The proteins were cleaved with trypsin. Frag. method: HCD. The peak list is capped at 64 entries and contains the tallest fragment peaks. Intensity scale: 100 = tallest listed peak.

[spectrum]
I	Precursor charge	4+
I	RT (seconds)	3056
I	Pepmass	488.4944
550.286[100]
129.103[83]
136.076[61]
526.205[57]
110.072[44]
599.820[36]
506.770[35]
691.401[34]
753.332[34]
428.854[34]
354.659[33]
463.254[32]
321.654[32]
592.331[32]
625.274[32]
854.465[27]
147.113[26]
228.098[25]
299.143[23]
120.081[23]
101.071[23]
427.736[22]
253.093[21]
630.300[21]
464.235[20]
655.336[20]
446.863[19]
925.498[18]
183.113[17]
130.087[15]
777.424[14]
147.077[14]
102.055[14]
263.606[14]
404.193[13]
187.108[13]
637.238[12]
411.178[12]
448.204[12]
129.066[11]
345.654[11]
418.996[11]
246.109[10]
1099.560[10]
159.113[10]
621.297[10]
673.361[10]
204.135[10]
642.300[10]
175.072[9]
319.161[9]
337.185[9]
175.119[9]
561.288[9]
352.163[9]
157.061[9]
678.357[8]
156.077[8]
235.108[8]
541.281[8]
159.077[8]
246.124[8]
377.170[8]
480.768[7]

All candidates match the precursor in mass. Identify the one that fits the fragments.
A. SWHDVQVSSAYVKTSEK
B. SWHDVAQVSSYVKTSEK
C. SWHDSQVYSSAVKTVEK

(A)
Ion matches (b and y): 18 for A, 10 for B and 4 for C.

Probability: 0.99
Explained peaks: 101.071 Imm-Q, 102.055 Imm-E, 110.072 Imm-H, 129.103 y1-H2O, 130.087 y1-NH3, 136.076 Imm-Y, 147.077 internal-SS-CO, 147.113 y1, 157.061 internal-SS-H2O, 159.077 internal-SA, 159.113 internal-VS-CO, 175.072 internal-SS, 187.108 internal-VS, 228.098 internal-SSA-H2O, 235.108 internal-AY, 246.109 internal-SSA, 246.124 a2, 253.093 internal-HD, 263.606 b4 2+, 352.163 internal-HDV, 377.170 b6 2+, 411.178 b3, 427.736 y7 2+, 463.254 y8 2+, 464.235 y4, 506.770 y9 2+, 526.205 b4, 541.281 y10-H2O 2+, 550.286 y10 2+, 592.331 y5, 599.820 y11 2+, 625.274 b5, 655.336 y12-NH3 2+, 691.401 y6, 753.332 b6, 854.465 y7, 925.498 y8, 1099.560 y10